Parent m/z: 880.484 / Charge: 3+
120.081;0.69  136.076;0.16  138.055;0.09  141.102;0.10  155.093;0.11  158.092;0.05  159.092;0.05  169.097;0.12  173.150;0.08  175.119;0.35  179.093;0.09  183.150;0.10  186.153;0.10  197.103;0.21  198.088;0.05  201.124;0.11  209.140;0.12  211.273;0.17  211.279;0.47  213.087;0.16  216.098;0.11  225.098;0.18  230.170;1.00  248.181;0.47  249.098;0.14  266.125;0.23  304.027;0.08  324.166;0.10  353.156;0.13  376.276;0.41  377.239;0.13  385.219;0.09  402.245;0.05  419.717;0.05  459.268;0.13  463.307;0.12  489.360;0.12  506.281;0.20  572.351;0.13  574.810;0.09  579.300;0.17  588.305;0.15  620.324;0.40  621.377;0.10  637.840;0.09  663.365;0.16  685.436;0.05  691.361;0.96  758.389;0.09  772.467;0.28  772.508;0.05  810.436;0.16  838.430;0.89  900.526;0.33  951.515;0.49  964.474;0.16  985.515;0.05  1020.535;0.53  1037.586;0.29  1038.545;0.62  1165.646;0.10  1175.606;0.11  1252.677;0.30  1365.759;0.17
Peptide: (tmt)-FENAFLSHVISQHQSLLGNIR (prob. 99%)
Modified residues: a TMT 6/10/11-plex tag on the N-terminus
Theoretical neutral mass: 2638.4183 Da
Share of listed intensity explained: 73%
Bonds covered: 19 of 20
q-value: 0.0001
Protein match: ATP synthase F(1) complex subunit alpha, mitochondrial (Atp5f1a, Q03265)
Taxon: Mus musculus
Interpreted peaks:
m/z 120.08: F immonium
m/z 158.09: y_1-NH3
m/z 175.12: y_1
m/z 197.10: internal SH-CO
m/z 198.09: internal SQ-H2O
m/z 201.12: internal LS
m/z 216.10: internal SQ
m/z 225.10: internal SH
m/z 230.17: tag ion
m/z 266.13: internal QH
m/z 324.17: internal SHV
m/z 353.16: internal SQH
m/z 377.24: b_1
m/z 385.22: y_3-NH3
m/z 402.25: y_3
m/z 459.27: y_4
m/z 506.28: b_2
m/z 572.35: y_5
m/z 574.81: y_10-NH3++
m/z 579.30: b_8-H2O++
m/z 588.31: b_8++
m/z 620.32: b_3
m/z 637.84: b_9++
m/z 663.37: a_4
m/z 685.44: y_6
m/z 691.36: b_4
m/z 772.47: y_7
m/z 810.44: a_5
m/z 838.43: b_5
m/z 900.53: y_8
m/z 951.52: b_6
m/z 1020.54: b_7-H2O
m/z 1037.59: y_9
m/z 1038.55: b_7
m/z 1165.65: y_10
m/z 1175.61: b_8
m/z 1252.68: y_11
m/z 1365.76: y_12

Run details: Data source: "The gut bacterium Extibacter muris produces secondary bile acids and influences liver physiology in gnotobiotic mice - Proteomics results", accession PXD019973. Source species: Mus musculus. Mice were colonized from birth with the minimal microbiota Oligo-MM with or without Extibacter muris and fed a low-fat or high-fat diet for eight weeks. Liver proteomes were measured by TMT-labelled untargeted proteomics to assess the effect of E. muris colonization. Digestion protease: trypsin. Instrument of acquisition: Q Exactive HF.